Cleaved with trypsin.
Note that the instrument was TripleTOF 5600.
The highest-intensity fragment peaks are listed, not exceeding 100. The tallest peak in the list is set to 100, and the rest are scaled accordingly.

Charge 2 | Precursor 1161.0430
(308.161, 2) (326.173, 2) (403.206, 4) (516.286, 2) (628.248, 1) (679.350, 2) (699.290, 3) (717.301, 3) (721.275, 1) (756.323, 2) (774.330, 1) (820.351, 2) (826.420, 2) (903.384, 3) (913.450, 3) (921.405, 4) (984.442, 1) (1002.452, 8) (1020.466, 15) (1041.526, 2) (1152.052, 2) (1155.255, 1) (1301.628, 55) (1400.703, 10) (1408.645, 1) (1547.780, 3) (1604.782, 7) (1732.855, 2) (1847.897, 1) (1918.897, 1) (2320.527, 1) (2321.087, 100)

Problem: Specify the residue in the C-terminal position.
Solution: R (arginine).

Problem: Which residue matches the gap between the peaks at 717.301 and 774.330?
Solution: Subtraction gives 57.029, which matches the residue mass of glycine (G) (57.021).

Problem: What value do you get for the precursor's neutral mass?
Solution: Subtract 1.00728 from the m/z and multiply the result by 2: 2320.071 Da.

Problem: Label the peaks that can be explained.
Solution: 403.21 y5; 516.29 y6; 628.25 b7-H2O; 679.35 y7; 699.29 b8-H2O; 717.30 b8; 756.32 b9-H2O; 774.33 b9; 826.42 y8; 903.38 b10-H2O; 913.45 y9; 921.41 b10; 1002.45 b11-H2O; 1020.47 b11; 1041.53 y10; 1152.05 parent-H2O++; 1301.63 y12; 1400.70 y13; 1408.65 b14; 1547.78 y14; 1604.78 y15; 1732.86 y17; 1847.90 y18; 1918.90 b18; 2321.09 parent

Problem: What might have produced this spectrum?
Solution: SIDASDGAGFVPYQSFYLGGGGR - 99%

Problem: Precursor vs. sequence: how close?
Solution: m/z (calc) = 1161.0453; error = -2.0 ppm.

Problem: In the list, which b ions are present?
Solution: b8, b9, b10, b11, b14 and b18.

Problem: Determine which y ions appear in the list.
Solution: y5, y6, y7, y8, y9, y10, y12, y13, y14, y15, y17 and y18.